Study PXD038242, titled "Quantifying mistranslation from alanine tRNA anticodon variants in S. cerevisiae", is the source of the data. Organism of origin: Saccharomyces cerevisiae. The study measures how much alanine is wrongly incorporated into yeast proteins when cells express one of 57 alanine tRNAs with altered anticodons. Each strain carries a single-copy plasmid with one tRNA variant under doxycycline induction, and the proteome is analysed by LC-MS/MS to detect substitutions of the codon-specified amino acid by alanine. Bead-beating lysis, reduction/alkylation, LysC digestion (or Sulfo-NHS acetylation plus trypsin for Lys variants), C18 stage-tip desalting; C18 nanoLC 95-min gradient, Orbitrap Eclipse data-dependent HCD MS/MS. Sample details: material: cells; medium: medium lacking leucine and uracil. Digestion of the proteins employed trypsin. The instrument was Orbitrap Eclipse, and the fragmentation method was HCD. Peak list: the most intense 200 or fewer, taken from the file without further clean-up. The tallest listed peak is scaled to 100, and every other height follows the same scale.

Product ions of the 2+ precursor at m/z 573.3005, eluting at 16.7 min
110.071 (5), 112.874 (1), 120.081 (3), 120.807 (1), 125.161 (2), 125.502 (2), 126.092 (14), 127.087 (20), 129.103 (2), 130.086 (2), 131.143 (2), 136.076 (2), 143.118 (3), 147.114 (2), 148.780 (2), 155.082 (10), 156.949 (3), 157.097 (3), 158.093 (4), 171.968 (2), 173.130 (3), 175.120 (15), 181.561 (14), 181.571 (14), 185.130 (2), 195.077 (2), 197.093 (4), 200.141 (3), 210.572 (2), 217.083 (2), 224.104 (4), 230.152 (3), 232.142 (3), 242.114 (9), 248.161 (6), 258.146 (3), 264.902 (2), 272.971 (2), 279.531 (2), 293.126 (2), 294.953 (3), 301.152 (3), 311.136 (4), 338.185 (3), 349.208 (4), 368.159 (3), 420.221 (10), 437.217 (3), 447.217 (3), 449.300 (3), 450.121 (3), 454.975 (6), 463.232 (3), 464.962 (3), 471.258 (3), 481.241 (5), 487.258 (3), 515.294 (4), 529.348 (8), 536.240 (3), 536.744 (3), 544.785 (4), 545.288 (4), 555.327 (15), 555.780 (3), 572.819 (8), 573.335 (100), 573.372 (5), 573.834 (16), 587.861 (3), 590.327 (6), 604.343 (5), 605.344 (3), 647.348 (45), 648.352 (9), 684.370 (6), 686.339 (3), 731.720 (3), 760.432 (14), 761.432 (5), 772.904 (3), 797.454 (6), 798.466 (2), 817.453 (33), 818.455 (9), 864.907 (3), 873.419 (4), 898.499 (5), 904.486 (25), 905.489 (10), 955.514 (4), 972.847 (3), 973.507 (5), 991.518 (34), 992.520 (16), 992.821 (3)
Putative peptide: GPSSGLGK(+42.01)TSGR (prob. 0.99)
Chemical formula: C46H80N16O18
Precursor error: +2.4 ppm
Explained intensity: 48%
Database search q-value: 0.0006
Protein's organism: Saccharomyces cerevisiae
Stretches of unproven order: T9-S10
Ion assignments:
- y6, 647.35
- y10, 991.52
- y8, 817.45
- y9, 904.49
- a2, 127.09
- y10 iso1, 992.52
- y1, 175.12
- y7, 760.43
- imm. K(ac)-NH3, 126.09
- b2, 155.08
- y9 iso1, 905.49
- y4, 420.22
- y8 iso1, 818.46
- y6 iso1, 648.35
- b3, 242.11
- y5, 590.33
- y7 iso1, 761.43
- b6-H2O, 481.24
- y10-H2O, 973.51
- y11 2+, 544.79
- b4-H2O, 311.14
- b3-H2O, 224.10
- y11 2+ iso1, 545.29
- y1-NH3, 158.09
- y2, 232.14
- y10-H2O 2+, 487.26
- internal-SGL, 258.15
- imm. K(ac), 143.12
- b5-H2O, 368.16